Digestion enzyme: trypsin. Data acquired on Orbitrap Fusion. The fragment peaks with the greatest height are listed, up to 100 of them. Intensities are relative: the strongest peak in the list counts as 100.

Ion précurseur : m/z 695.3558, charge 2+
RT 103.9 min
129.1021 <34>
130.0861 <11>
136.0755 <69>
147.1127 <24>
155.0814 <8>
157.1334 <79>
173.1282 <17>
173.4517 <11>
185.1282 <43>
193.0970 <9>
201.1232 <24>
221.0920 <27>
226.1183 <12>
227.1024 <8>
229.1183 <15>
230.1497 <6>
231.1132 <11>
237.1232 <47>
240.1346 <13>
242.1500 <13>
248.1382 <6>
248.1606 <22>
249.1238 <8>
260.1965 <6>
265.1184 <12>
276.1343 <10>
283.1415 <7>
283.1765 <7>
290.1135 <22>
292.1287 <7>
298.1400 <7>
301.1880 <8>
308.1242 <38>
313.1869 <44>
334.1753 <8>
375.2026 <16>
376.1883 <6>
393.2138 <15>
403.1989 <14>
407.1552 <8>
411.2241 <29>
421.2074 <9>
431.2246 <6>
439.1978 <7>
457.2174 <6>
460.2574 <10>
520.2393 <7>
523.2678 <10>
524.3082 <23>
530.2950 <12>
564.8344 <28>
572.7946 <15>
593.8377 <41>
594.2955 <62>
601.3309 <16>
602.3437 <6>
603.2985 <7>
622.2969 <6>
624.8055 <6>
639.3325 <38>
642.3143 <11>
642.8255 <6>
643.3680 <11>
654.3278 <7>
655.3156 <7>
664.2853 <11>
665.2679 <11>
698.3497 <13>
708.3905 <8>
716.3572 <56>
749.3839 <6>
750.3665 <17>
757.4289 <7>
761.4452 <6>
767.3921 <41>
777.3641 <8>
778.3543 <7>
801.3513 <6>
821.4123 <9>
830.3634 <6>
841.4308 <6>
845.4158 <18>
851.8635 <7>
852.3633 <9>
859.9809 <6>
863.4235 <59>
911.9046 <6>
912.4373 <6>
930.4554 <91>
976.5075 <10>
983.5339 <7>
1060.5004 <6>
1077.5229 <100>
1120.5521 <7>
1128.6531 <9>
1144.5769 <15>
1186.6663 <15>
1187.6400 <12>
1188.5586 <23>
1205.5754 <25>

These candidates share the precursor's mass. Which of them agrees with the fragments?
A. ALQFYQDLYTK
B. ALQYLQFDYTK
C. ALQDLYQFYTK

A (ALQFYQDLYTK).

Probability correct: 99%
What each peak is: y1-H2O (129.1021), y1-NH3 (130.0861), imm(Y) (136.0755), y1 (147.1127), a2 (157.1334), b2 (185.1282), int DL-CO (201.1232), int DL (229.1183), y2-H2O (230.1497), int YT-CO (237.1232), int LQ (242.1500), int QF-CO (248.1382), y2 (248.1606), int YT (265.1184), int QF (276.1343), int YQ (292.1287), b3 (313.1869), y3-H2O (393.2138), int YQD (407.1552), y3 (411.2241), int QFY (439.1978), y7-NH3++ (457.2174), b4 (460.2574), int YQDL (520.2393), y4 (524.3082), y9-H2O++ (594.2955), y9++ (603.2985), y5 (639.3325), y6-H2O (749.3839), y6-NH3 (750.3665), y6 (767.3921), y7-H2O (912.4373), y7 (930.4554), y8-NH3 (1060.5004), y8 (1077.5229), y9-NH3 (1188.5586), y9 (1205.5754)